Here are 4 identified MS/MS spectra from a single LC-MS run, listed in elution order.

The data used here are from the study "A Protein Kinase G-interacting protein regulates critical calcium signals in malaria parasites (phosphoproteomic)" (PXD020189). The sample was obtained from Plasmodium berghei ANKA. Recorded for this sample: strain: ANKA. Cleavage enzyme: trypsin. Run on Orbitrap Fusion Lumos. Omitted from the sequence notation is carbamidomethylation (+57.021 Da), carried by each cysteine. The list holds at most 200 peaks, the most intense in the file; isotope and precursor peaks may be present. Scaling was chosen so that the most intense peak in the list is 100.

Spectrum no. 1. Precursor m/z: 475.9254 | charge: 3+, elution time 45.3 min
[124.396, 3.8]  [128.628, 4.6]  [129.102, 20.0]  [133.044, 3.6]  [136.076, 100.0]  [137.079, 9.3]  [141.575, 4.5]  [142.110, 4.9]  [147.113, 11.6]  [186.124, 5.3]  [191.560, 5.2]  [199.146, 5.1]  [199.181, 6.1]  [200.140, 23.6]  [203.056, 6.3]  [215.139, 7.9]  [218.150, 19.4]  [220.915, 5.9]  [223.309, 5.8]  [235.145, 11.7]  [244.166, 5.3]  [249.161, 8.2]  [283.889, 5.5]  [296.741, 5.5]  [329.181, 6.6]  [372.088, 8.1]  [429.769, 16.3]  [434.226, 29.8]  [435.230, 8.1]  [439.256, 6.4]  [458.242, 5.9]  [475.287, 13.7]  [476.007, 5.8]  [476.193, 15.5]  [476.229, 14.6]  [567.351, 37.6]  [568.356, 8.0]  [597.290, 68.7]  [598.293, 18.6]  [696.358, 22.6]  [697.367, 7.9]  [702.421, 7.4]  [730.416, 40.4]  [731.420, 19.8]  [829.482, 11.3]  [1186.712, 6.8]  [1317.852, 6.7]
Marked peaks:
* 147.113 = y1 +K
* 218.150 = y2 +A
* 434.226 = y4 +SE
* 597.290 = y5 +Y
* 696.358 = y6 +V
* 567.351 = b5
* 730.416 = b6 +Y
* 829.482 = b7 +V
* 129.102 = y1-H2O
* 200.140 = y2-H2O
* 329.181 = y3-H2O
* 702.421 = a6
* 439.256 = int PVEL
* 136.076 = immonium Y
* 137.079 = immonium Y isotope
* 435.230 = y4 isotope
* 568.356 = b5 isotope
* 598.293 = y5 isotope
* 697.367 = y6 isotope
* 731.420 = b6 isotope
ID: KPVELYVYSEAK [secure]
Calculated monoisotopic mass: 1424.7551 Da
Matched intensity: 71%

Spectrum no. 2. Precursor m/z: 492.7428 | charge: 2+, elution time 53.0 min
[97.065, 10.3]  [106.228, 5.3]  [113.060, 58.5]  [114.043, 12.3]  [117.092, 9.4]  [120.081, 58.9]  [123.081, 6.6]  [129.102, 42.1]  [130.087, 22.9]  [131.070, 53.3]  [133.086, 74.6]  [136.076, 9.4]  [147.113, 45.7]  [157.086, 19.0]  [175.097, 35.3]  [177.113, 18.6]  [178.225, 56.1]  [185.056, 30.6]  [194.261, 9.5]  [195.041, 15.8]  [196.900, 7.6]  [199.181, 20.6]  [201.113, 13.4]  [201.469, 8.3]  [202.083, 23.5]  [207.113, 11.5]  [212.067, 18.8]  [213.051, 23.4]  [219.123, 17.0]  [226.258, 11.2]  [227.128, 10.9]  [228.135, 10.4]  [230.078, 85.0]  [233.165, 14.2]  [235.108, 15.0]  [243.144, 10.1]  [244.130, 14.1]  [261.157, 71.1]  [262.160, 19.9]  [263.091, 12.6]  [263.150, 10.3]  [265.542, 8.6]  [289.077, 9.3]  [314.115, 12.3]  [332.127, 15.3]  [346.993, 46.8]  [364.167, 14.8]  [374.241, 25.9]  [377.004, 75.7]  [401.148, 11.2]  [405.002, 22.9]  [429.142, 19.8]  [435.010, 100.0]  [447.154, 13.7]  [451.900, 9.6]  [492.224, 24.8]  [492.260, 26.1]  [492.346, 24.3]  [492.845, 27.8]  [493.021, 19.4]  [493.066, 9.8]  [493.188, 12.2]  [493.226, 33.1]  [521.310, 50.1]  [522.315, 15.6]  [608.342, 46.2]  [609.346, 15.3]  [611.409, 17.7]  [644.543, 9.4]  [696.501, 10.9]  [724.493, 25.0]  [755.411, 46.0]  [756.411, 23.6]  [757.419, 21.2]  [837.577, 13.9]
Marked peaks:
* 147.113 = y1 +K
* 261.157 = y2 +N
* 374.241 = y3 +I
* 521.310 = y4 +F
* 608.342 = y5 +S
* 755.411 = y6 +F
* 230.078 = b2 +DN
* 129.102 = y1-H2O
* 130.087 = y1-NH3
* 243.144 = y2-H2O
* 244.130 = y2-NH3
* 212.067 = b2-H2O
* 213.051 = b2-NH3
* 447.154 = b4-NH3
* 202.083 = a2
* 120.081 = immonium F
* 262.160 = y2 isotope
* 522.315 = y4 isotope
* 609.346 = y5 isotope
* 756.411 = y6 isotope
* 757.419 = y6 2nd isotope
ID: DNFSFINK [secure]
Calculated monoisotopic mass: 983.4712 Da
Matched intensity: 37%

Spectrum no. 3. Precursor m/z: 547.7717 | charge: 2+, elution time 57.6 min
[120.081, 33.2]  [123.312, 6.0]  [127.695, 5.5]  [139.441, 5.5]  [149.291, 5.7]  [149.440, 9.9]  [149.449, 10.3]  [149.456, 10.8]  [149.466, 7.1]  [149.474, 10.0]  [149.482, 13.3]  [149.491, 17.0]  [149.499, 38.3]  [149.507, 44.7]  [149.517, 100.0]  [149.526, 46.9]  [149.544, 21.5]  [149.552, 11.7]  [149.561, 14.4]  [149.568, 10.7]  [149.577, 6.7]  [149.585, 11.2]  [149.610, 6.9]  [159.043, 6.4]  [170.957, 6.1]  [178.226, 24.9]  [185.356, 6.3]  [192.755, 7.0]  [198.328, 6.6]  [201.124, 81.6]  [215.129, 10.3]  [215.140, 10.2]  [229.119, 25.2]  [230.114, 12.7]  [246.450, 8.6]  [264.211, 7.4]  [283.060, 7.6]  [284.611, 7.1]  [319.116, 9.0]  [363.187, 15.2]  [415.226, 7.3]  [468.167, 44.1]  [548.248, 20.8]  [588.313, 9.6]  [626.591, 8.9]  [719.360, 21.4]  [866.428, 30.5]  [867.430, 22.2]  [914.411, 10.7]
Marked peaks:
* 363.187 = y3 +SEK
* 719.360 = y6 +NEI
* 866.428 = y7 +F
* 229.119 = b2 +DL
* 201.124 = a2
* 120.081 = immonium F
* 867.430 = y7 isotope
ID: DLFNEISEK [probable]
Calculated monoisotopic mass: 1093.5292 Da
Matched intensity: 26%

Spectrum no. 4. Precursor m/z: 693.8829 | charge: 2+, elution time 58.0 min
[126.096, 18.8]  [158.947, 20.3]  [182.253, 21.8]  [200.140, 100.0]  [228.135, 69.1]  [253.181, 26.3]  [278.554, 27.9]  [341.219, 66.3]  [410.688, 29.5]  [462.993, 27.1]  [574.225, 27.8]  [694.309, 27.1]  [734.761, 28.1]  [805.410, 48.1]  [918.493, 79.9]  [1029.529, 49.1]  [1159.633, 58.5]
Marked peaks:
* 805.410 = y7
* 918.493 = y8 +I
* 1159.633 = y10 +LQ
* 228.135 = b2 +NL
* 341.219 = b3 +L
* 1029.529 = y9-NH3
* 200.140 = a2
ID: NLLQITNINDTK [probable]
Calculated monoisotopic mass: 1385.7514 Da
Matched intensity: 65%